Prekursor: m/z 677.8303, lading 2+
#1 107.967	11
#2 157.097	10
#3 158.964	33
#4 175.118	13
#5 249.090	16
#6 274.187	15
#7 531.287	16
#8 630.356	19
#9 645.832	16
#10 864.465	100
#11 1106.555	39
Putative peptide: TM(+15.99)AGNPHVQEVR
Estimated confidence: secure
Mods: oxidation on M2 | Molecular formula: C55H91N19O19S | Monoisotopic mass: 1353.6459 Da | Explained intensity: 68% | Bond coverage: 6 of 11 | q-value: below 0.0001 | Observed mass: 1353.646 Da | Order not fixed by the main ion series: T1-M2, A3-N5, P6-H7, Q9-E10
Peak identities: 175.118 -> y1, 249.090 -> b2, 274.187 -> y2, 531.287 -> y4, 630.356 -> y5, 645.832 -> p-CH4SO²⁺, 864.465 -> y7

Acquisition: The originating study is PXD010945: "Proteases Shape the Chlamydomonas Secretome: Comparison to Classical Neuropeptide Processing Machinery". The specimen is from Chlamydomonas reinhardtii. Experimental condition: material: soluble secretome of mating gametes; extract: SDS-PAGE gel slice, tryptic digest. Digestion protease: trypsin. Mass spectrometer used: Orbitrap Fusion.